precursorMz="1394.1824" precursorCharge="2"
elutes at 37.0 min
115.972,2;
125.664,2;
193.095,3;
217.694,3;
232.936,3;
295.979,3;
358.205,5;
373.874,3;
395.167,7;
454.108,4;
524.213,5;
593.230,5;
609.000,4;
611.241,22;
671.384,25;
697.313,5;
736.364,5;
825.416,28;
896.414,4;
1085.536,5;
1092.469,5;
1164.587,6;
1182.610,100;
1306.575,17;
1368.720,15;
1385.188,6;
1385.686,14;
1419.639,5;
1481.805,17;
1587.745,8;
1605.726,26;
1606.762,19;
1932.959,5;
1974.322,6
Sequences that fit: {"AAHDESPGNNVVDISVPPTTDGQKPNK": 0.90}
Modified residues: none
Molecular formula: C117H187N35O44
Calculated mass: 2786.3471 Da
Cleavages seen: 9 of 26
Source protein: Ras-related protein Rab-11B (RAB11B, Q15907)
Residues: 185-211
Precursor neutral mass: 2786.350 Da
Order taken from the database: A1-D4, P7-V11, V12-D13, S15-V16, P17-D21, G22-K24, P25-K27
What each peak is: y3 358.205, y6 671.384, y11 1182.610, y13 1368.720, y14 1481.805, b4 395.167, b5 524.213, b6 611.241, b11 1092.469, b13 1306.575, b14 1419.639, b16 1605.726, y11-H2O 1164.587, b6-H2O 593.230, b16-H2O 1587.745, p-H2O²⁺ 1385.188, p-NH3²⁺ 1385.686

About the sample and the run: The sample under study is from Homo sapiens. Protease used: trypsin. Fragment ions were generated by HCD.